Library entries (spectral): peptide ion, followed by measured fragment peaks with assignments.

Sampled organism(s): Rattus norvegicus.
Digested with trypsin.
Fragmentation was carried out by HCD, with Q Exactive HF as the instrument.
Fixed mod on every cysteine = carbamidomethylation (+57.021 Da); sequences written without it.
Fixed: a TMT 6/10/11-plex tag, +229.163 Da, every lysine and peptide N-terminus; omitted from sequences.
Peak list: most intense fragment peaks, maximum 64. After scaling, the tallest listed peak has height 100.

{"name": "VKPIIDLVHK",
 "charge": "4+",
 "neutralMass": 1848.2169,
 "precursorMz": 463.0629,
 "mz_array": [562.877,110.072,257.171,513.335,376.276,216.682,553.253,619.417,230.170,652.328,448.822,383.192,496.276,722.414,360.030,430.093,579.313,597.324,505.363,343.753,594.356,480.265,612.403,669.451,562.366,169.134,306.704,668.951,367.696,358.689,363.250,434.824,304.303,175.119,120.081,156.077,359.028,271.659,186.086,353.700,141.102,789.387,395.195,836.461,197.129,512.333,618.918,526.889,209.140,565.369,721.416,605.924,406.191,237.135,523.341,133.043,101.071,513.881,967.638,564.701,268.166,1746.779,454.249,593.350],
 "intensity_array": [100,81,58,55,52,35,30,29,28,22,18,17,14,10,10,9,9,9,8,8,7,7,7,7,7,6,6,6,6,5,5,5,5,5,5,5,5,5,5,4,4,4,4,4,4,4,4,4,4,4,3,3,3,3,3,3,3,3,3,3,3,3,3,3],
 "assignment": ["b6^2","immonium H","y2^2","y2","y1","","","b7^2","tag ion","","b4^2","","","","","","","","b5^2","b2^2","","","y3","b8^2+i","","","y3^2","b8^2","","","y4^2","","","","","","","","","","","","","","","","","","internal VH-28","","","","","internal VH","","","","","","","","","",""]}
Posterior probability: 0.99

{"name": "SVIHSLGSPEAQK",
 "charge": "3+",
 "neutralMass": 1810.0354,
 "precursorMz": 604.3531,
 "mz_array": [376.276,230.171,110.072,715.457,1050.589,801.470,529.355,377.227,329.239,1049.599,879.489,704.384,575.373,333.711,619.321,496.793,832.452,716.445,368.221,793.367,492.306,504.337,505.321,831.451,766.415,301.246,878.492,765.404,583.315,491.304,175.119,717.436,945.526,618.409,401.238,595.350,248.181,304.288,442.327,227.103,978.552,803.404,668.860,802.463,1048.607,588.337,558.355,487.310,608.330,136.075,830.451,264.147,850.455,416.272,169.098,410.767,764.404,828.447,692.627,188.160,643.359,606.336,199.108,400.191],
 "intensity_array": [100,94,94,54,50,36,35,34,34,33,29,27,27,26,25,22,20,20,19,19,19,19,18,18,17,17,17,17,17,17,16,16,15,15,15,15,15,14,13,13,13,13,13,13,11,11,11,11,10,10,10,10,10,9,9,9,9,9,8,8,8,8,8,8],
 "assignment": ["y1","tag ion","immonium H","","","y5","b3","b5^2","","","","","y3","b4^2","","b8-18^2","","","b5-18^2","","","y2","","","","","","","","","","","y7","","y5^2","","","","","","","","","","","","","y2-17","","","","","","b2","","","","","","","","","",""]}
Posterior probability: 0.98

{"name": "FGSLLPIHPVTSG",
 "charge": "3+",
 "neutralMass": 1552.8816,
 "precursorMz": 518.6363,
 "mz_array": [634.378,793.431,521.293,104.053,110.072,906.515,348.203,775.420,622.370,606.383,807.437,163.072,706.398,878.519,747.461,460.241,279.145,957.602,136.076,503.282,490.327,230.171,343.256,101.071,616.367,792.445,579.288,591.374,299.062,544.323,888.504,169.133,258.670,585.374,597.294,235.119,264.120,593.352,493.300,376.276,189.087,120.081,138.067,529.337,197.129,434.259,627.362,633.379,175.120,408.273,678.914,480.266,298.177,787.438,183.150,548.334,705.409,645.369,765.436,664.914,316.178,304.289,721.411,774.426],
 "intensity_array": [100,66,64,63,55,39,38,37,33,30,28,26,26,21,20,15,15,12,12,12,11,11,11,11,10,10,9,9,8,8,8,8,8,7,7,7,7,7,6,6,6,6,6,6,6,6,5,5,5,5,5,5,5,5,4,4,4,4,4,4,4,4,4,4],
 "assignment": ["b4","","b3","","immonium H","","internal PIH","","","a4","y8","y2","","","b5","y5","","b7","","b3-18","","tag ion","","","b4-18","","y6-18","","","internal PIHPV","","","","","y6","","y3","","a3","","","immonium F","","","","b2","","","","","","","internal PVT","","","","","internal PIHPVT","","","","","",""]}
Posterior probability: 0.99

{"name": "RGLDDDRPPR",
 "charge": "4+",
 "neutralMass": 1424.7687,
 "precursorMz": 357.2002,
 "mz_array": [110.072,175.119,287.007,320.681,393.719,230.171,359.242,246.156,359.029,263.167,217.465,266.156,424.252,112.087,369.226,337.701,537.334,336.207,376.276,170.121,184.119,429.264,341.859,285.009,451.235,630.329,158.093,409.722,156.077,255.173,496.300,755.398,624.354,616.328,272.172,287.193,378.196,248.148,367.228,291.662,462.252,269.669,323.701,411.730,115.087,217.439,515.304,559.302,104.053,444.290,304.304,101.071,255.108,155.082,270.975,269.105,330.234,342.523,193.109,446.736,247.198,143.119,298.158,248.180],
 "intensity_array": [100,37,33,31,26,20,17,17,16,16,15,15,15,13,12,12,10,10,10,9,9,8,8,8,8,8,7,7,7,7,6,6,6,6,6,5,5,5,5,5,5,5,5,5,5,5,5,4,4,4,4,4,4,4,4,4,4,4,4,4,4,4,4,4],
 "assignment": ["","y1","","y5^2","b5^2","tag ion","","","","y4^2","","","","immonium R-17","y3","","","b4^2","","","","","","","b6^2","","y1-17","","","","","","","","y2","","y6^2","","","","","","","","","","","","","","","","","","","","","","","","","","",""]}
Posterior probability: 0.95